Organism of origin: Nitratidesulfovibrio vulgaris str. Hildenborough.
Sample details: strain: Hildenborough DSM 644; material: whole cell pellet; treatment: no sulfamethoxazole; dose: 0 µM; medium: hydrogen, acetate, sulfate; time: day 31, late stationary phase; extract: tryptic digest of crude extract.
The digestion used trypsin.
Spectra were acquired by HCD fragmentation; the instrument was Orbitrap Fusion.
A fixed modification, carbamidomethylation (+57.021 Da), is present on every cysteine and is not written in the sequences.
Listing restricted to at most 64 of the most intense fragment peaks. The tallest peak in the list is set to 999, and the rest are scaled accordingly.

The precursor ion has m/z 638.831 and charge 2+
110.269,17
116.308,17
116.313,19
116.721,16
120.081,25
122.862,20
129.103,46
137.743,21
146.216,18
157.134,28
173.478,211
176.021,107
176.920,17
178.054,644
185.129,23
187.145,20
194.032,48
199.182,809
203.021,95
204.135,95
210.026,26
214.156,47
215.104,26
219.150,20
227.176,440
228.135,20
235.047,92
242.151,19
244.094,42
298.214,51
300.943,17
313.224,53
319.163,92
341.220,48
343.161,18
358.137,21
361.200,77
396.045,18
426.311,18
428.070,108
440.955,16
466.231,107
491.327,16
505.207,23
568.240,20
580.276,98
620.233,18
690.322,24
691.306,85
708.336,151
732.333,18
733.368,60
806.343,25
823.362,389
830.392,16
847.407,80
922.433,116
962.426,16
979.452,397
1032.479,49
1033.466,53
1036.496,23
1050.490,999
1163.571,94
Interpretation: ILAGVDQNFDGK (near certain)
Modifications: none; Molecular formula: C56H89N15O19; Bonds covered: 10 of 11; Source protein: Energy-dependent translational throttle protein EttA (ettA, Q728L7); Position in protein: 54-65; Protein's organism: Nitratidesulfovibrio vulgaris
Labelled peaks:
110.269,17 <?>
116.308,17 <?>
116.313,19 <?>
116.721,16 <?>
120.081,25 <imm. F>
122.862,20 <?>
129.103,46 <y1-H2O>
137.743,21 <?>
146.216,18 <?>
157.134,28 <internal LA-CO>
173.478,211 <?>
176.021,107 <?>
176.920,17 <?>
178.054,644 <?>
185.129,23 <internal LA>
187.145,20 <?>
194.032,48 <?>
199.182,809 <a2>
203.021,95 <?>
204.135,95 <y2>
210.026,26 <?>
214.156,47 <?>
215.104,26 <internal VD>
219.150,20 <?>
227.176,440 <b2>
228.135,20 <internal AGV>
235.047,92 <?>
242.151,19 <internal LAG>
244.094,42 <internal DQ>
298.214,51 <b3>
300.943,17 <?>
313.224,53 <?>
319.163,92 <y3>
341.220,48 <internal LAGV>
343.161,18 <internal VDQ>
358.137,21 <internal DQN>
361.200,77 <?>
396.045,18 <?>
426.311,18 <?>
428.070,108 <?>
440.955,16 <?>
466.231,107 <y4>
491.327,16 <?>
505.207,23 <internal DQNF>
568.240,20 <?>
580.276,98 <y5>
620.233,18 <?>
690.322,24 <y6-H2O>
691.306,85 <y6-NH3>
708.336,151 <y6>
732.333,18 <?>
733.368,60 <?>
806.343,25 <y7-NH3>
823.362,389 <y7>
830.392,16 <?>
847.407,80 <?>
922.433,116 <y8>
962.426,16 <y9-NH3>
979.452,397 <y9>
1032.479,49 <y10-H2O>
1033.466,53 <y10-NH3>
1036.496,23 <?>
1050.490,999 <y10>
1163.571,94 <y11>